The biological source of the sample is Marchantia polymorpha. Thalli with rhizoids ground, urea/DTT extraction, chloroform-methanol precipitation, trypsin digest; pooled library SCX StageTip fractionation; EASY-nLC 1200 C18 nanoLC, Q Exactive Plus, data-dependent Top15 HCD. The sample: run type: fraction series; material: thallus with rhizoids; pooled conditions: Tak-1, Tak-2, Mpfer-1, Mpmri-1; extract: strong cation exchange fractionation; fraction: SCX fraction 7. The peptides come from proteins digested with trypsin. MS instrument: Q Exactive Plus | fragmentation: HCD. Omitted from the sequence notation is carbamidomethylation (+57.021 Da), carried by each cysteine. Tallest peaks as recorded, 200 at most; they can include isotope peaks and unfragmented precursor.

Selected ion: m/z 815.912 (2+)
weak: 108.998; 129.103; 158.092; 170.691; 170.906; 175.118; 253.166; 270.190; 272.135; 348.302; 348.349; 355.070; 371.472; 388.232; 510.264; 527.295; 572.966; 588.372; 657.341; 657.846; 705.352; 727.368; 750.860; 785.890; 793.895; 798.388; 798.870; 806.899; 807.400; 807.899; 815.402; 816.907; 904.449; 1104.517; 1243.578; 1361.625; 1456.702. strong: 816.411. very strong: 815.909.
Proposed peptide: LRQEAEAQSTEVNR
Confidence in the match: probable, 90%
Lower-ranked matches: none close
Formula: C65H111N23O26
Calculated monoisotopic mass: 1629.8071 Da
Bond coverage: 6 of 13
Residues the ladder does not order: L1-R2, Q3-E4, A5-E6, A7-Q8, S9-E11, V12-N13
What each peak is: 175.12 -> y1, 388.23 -> y3, 705.35 -> y6, 904.45 -> y8, 1104.52 -> y10, 1361.63 -> y12, 270.19 -> b2, 527.30 -> b4, 727.37 -> b6, 1243.58 -> b11, 1456.70 -> b13, 158.09 -> y1-NH3, 272.14 -> y2-NH3, 750.86 -> y13-NH3^2, 253.17 -> b2-NH3, 510.26 -> b4-NH3, 806.90 -> prec-H2O^2, 807.40 -> prec-NH3^2, 815.91 -> prec^2, 807.90 -> prec-NH3^2+i, 816.41 -> prec^2+i, 816.91 -> prec^2+2i